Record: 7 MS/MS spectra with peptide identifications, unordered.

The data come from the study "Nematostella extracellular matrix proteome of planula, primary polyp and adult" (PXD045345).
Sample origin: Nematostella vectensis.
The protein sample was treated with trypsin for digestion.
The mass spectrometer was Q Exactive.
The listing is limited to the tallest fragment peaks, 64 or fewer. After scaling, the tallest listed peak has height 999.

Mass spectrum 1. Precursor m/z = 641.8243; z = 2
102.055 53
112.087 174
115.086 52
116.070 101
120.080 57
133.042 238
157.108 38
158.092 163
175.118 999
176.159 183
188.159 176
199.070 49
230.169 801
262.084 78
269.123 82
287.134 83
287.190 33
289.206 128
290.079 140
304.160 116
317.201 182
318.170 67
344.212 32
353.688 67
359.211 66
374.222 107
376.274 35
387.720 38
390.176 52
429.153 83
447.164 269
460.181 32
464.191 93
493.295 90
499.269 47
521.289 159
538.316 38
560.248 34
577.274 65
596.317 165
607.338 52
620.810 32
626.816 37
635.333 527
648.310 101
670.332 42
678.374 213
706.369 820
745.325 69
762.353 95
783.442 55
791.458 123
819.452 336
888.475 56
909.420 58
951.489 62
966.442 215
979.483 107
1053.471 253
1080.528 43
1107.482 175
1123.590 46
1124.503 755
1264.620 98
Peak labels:
  175.118 y1 +R
  304.160 y2 +E
  464.191 y3 +C(+57.02)
  577.274 y4 +I
  648.310 y5 +A
  762.353 y6 +N
  909.420 y7 +F
  966.442 y8 +G
  317.201 b1 +(+229.16)-S
  374.222 b2 +G
  521.289 b3 +F
  635.333 b4 +N
  706.369 b5 +A
  819.452 b6 +I
  979.483 b7 +C(+57.02)
  157.108 y1-H2O
  158.092 y1-NH3
  287.134 y2-NH3
  447.164 y3-NH3
  560.248 y4-NH3
  745.325 y6-NH3
  289.206 a1
  493.295 a3
  607.338 a4
  678.374 a5
  791.458 a6
  951.489 a7
  262.084 int C(+57.02)E-CO
  290.079 int C(+57.02)E
  390.176 int GFNA
  102.055 E immonium
  112.087 R-NH3 immonium
  120.080 F immonium
  133.042 C(cam) immonium
  230.169 cleaved tag
Likeliest peptide: (+229.16)-SGFNAIC(+57.02)ER
Assignment confidence: 99%
Next best: none in contention
Precursor mass error: +0.1 ppm
Precursor neutral mass: 1281.634 Da

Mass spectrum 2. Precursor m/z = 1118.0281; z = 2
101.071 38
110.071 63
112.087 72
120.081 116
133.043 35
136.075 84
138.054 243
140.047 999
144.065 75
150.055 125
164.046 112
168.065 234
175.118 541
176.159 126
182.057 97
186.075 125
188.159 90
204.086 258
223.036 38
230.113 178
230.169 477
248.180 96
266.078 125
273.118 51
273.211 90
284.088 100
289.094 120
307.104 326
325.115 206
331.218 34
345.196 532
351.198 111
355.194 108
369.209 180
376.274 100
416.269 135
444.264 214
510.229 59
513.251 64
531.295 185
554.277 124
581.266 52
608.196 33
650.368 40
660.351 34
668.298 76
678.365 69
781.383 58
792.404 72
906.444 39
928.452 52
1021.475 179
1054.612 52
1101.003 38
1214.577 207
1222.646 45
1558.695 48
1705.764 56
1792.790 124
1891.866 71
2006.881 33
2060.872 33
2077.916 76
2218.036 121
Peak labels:
  175.118 y1 +R
  510.229 y4 +GYD
  581.266 y5 +A
  668.298 y6 +S
  781.383 y7 +L
  928.452 y8 +F
  1214.577 y11 +GTQ
  345.196 b1 +(+229.16)-D
  444.264 b2 +V
  531.295 b3 +S
  678.365 b4 +F
  792.404 b5 +N
  906.444 b6 +N
  1021.475 b7 +D
  273.118 y2-NH3
  660.351 b4-H2O
  416.269 a2
  650.368 a4
  101.071 Q immonium
  112.087 R-NH3 immonium
  120.081 F immonium
  136.075 Y immonium
  230.169 cleaved tag
Likeliest peptide: (+229.16)-DVSFNNDGTQFLSAGYDR
Assignment confidence: 99%
Next best: none in contention
Precursor mass error: -1.2 ppm
Precursor neutral mass: 2234.042 Da

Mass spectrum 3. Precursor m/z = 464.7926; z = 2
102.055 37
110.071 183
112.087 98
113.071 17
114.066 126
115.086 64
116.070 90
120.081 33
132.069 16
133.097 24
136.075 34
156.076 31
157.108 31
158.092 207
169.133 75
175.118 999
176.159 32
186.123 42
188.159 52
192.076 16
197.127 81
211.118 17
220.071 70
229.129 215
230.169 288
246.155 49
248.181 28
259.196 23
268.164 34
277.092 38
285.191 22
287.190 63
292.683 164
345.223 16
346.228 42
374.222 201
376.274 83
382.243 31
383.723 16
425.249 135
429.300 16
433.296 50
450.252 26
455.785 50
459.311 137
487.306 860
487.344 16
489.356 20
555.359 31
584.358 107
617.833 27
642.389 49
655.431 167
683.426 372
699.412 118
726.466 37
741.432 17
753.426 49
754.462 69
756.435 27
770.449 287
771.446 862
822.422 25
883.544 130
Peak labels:
  175.118 y1 +R
  246.155 y2 +A
  345.223 y3 +V
  555.359 y5 +LP
  642.389 y6 +S
  287.190 b1 +(+229.16)-G
  374.222 b2 +S
  487.306 b3 +L
  584.358 b4 +P
  683.426 b5 +V
  754.462 b6 +A
  157.108 y1-H2O
  158.092 y1-NH3
  229.129 y2-NH3
  425.249 y4-NH3
  259.196 a1
  346.228 a2
  459.311 a3
  655.431 a5
  726.466 a6
  455.785 parent-H2O++
  169.133 int PV-CO
  197.127 int PV
  268.164 int PVA
  112.087 R-NH3 immonium
  230.169 cleaved tag
Likeliest peptide: (+229.16)-GSLPVAR
Assignment confidence: 98%
Next best: none in contention
Precursor mass error: +0.2 ppm
Precursor neutral mass: 927.571 Da

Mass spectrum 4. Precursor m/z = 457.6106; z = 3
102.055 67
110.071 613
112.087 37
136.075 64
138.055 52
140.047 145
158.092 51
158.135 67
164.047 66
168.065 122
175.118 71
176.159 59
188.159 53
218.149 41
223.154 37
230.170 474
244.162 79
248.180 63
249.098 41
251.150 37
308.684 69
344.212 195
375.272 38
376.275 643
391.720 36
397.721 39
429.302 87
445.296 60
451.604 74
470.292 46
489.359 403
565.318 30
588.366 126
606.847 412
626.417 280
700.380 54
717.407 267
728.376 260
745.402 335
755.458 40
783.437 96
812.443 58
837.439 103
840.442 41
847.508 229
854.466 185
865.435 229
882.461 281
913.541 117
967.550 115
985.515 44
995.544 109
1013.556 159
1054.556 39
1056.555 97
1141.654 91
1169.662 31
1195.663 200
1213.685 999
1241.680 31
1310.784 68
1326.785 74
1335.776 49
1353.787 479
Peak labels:
  376.275 y1 +K(+229.16)
  489.359 y2 +I
  626.417 y3 +H
  755.458 y4 +E
  244.162 b2++ +(+229.16)-TR
  308.684 b3++ +E
  745.402 b4 +E
  882.461 b5 +H
  995.544 b6 +I
  470.292 b2-NH3
  728.376 b4-NH3
  865.435 b5-NH3
  588.366 a3
  717.407 a4
  854.466 a5
  967.550 a6
  451.604 parent-H2O+++
  102.055 E immonium
  110.071 H immonium
  112.087 R-NH3 immonium
  230.170 cleaved tag
Likeliest peptide: (+229.16)-TREEHIK(+229.16)
Assignment confidence: 99%
Next best: none in contention
Precursor mass error: +1.2 ppm
Precursor neutral mass: 1369.810 Da

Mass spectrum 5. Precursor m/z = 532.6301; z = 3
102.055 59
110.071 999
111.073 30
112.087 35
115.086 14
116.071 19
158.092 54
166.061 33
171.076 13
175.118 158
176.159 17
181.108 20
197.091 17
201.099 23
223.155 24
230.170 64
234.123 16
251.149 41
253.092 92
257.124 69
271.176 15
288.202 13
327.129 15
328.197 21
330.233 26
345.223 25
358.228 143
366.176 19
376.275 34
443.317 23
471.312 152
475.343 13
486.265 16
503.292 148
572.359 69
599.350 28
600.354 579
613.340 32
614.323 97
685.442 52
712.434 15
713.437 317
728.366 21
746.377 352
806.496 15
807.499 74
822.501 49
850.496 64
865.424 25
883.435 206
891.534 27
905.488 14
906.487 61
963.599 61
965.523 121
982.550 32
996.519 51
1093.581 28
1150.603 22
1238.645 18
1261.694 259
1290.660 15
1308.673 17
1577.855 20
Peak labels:
  175.118 y1 +R
  288.202 y2 +L
  345.223 y3 +G
  503.292 y5 +GT
  746.377 y7 +DQ
  883.435 y8 +H
  996.519 y9 +L
  1238.645 y11 +LE
  358.228 b1 +(+229.16)-Q
  471.312 b2 +L
  600.354 b3 +E
  713.437 b4 +L
  850.496 b5 +H
  965.523 b6 +D
  1093.581 b7 +Q
  1150.603 b8 +G
  1308.673 b10 +TG
  158.092 y1-NH3
  271.176 y2-NH3
  328.197 y3-NH3
  486.265 y5-NH3
  613.340 y6-H2O
  614.323 y6-NH3
  728.366 y7-H2O
  865.424 y8-H2O
  1290.660 b10-H2O
  330.233 a1
  443.317 a2
  572.359 a3
  685.442 a4
  822.501 a5
  223.155 int LH-CO
  251.149 int LH
  253.092 int HD
  366.176 int LHD
  102.055 E immonium
  110.071 H immonium
  112.087 R-NH3 immonium
  230.170 cleaved tag
  111.073 H immonium iso1
Likeliest peptide: (+229.16)-QLELHDQGTGLR
Assignment confidence: 99%
Next best: none in contention
Precursor mass error: +3.4 ppm
Precursor neutral mass: 1594.868 Da

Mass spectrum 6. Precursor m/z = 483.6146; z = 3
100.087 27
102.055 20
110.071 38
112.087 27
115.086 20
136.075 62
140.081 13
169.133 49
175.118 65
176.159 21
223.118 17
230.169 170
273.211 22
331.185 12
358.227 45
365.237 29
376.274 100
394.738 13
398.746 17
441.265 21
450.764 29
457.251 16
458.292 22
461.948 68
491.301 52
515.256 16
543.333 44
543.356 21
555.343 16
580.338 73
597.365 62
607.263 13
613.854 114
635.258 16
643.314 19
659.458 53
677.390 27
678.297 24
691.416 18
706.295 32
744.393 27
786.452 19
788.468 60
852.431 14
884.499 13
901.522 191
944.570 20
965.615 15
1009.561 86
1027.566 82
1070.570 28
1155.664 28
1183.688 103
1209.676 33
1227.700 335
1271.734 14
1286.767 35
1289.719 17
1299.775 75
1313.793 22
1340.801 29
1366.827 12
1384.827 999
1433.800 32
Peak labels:
  376.274 y1 +K(+229.16)
  491.301 y2 +D
  691.416 y4 +VT
  788.468 y5 +P
  394.738 y5++
  944.570 y6 +R
  358.227 b1 +(+229.16)-Q
  331.185 b3++ +M(+15.99)R
  441.265 b2-CH4SO
  597.365 b3-CH4SO
  1009.561 b7-CH4SO
  112.087 R-NH3 immonium
  230.169 cleaved tag
Likeliest peptide: (+229.16)-QM(+15.99)RPVTDK(+229.16)
Assignment confidence: 90%
Next best: none in contention
Precursor mass error: -0.2 ppm
Precursor neutral mass: 1447.822 Da

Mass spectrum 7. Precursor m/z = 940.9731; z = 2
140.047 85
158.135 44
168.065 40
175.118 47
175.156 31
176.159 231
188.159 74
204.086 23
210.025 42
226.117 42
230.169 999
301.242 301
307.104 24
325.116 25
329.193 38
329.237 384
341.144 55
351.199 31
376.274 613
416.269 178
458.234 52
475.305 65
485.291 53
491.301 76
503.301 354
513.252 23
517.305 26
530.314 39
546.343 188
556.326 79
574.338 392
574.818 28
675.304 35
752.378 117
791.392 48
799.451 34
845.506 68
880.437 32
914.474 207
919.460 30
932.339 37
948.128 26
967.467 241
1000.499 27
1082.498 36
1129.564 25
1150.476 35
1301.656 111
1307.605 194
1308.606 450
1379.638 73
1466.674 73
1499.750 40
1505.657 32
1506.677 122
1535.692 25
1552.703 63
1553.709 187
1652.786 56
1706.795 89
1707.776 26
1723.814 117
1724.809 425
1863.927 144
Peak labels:
  376.274 y1 +K(+229.16)
  491.301 y2 +D
  752.378 y4 +TC(+57.02)
  880.437 y5 +Q
  967.467 y6 +S
  1082.498 y7 +D
  1307.605 y9 +PQ
  1552.703 y12 +SSA
  329.237 b1 +(+229.16)-V
  416.269 b2 +S
  503.301 b3 +S
  574.338 b4 +A
  799.451 b6 +PQ
  914.474 b7 +D
  1129.564 b9 +SQ
  1505.657 b12 +TC(+57.02)D
  1535.692 y12-NH3
  485.291 b3-H2O
  556.326 b4-H2O
  301.242 a1
  475.305 a3
  546.343 a4
  226.117 int PQ
  341.144 int PQD
  230.169 cleaved tag
Likeliest peptide: (+229.16)-VSSAPQDSQTC(+57.02)DK(+229.16)
Assignment confidence: 99%
Next best: none in contention
Precursor mass error: -1.9 ppm
Precursor neutral mass: 1879.932 Da